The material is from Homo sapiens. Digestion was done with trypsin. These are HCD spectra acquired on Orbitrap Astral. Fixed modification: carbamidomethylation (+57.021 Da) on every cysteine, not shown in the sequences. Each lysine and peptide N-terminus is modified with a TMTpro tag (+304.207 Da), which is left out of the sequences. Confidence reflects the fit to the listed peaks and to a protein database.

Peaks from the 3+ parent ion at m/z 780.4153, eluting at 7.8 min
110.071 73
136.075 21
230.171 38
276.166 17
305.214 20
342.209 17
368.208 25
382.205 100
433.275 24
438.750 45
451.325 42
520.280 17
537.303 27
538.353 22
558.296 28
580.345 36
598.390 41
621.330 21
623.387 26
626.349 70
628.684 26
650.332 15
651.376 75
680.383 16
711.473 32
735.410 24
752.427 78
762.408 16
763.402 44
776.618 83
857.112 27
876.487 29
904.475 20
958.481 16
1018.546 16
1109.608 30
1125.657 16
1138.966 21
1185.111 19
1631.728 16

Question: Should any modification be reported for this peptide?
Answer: No, nothing to report.

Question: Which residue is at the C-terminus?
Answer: K = lysine.

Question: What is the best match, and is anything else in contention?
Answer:
1) TYGHLYMQNSELFK | 0.99

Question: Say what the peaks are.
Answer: 451.33: y1+; 598.39: y2+; 711.47: y3+; 626.35: b3+; 763.40: b4+; 382.21: b4++; 876.49: b5+; 438.75: b5++; 520.28: b6++; 958.48: y13-H2O++; 735.41: a4+; 110.07: imm H; 136.08: imm Y; 305.21: tag ion

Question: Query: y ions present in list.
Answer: y1, y2 and y3.